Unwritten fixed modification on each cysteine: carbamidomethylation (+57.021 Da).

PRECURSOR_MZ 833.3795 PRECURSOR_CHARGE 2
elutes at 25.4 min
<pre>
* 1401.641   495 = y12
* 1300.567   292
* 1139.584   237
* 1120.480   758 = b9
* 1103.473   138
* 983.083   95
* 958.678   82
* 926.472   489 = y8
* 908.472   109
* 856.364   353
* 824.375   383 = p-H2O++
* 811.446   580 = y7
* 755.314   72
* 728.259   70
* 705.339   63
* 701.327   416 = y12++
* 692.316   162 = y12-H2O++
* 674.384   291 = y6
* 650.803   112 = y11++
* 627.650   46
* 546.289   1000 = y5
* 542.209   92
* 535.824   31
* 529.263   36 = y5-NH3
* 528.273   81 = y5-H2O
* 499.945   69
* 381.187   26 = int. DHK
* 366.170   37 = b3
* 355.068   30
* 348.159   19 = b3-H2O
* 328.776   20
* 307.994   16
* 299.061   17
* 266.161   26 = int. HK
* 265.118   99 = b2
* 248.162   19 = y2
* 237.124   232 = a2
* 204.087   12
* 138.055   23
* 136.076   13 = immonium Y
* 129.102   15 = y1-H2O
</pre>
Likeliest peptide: TYTCN(+0.98)VDHKPSNTK - strong
PTMs: deamidation on N5
Molecular formula: C69H108N20O26S
Monoisotopic mass: 1664.7464 Da
Bond coverage: 7 of 13
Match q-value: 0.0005
Precursor neutral mass: 1664.744 Da
Order not fixed by the main ion series: T1-Y2, C4-V6, P10-N12, T13-K14

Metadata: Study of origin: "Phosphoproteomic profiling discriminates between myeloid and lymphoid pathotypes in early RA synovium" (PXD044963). Derived from Homo sapiens. Sample conditions: material: synovial tissue biopsy; clinical group: rheumatoid arthritis, myeloid pathotype; treatment: none (treatment-naive); extract: total proteome. Protease for the digest: trypsin. Instrument of acquisition: Q Exactive.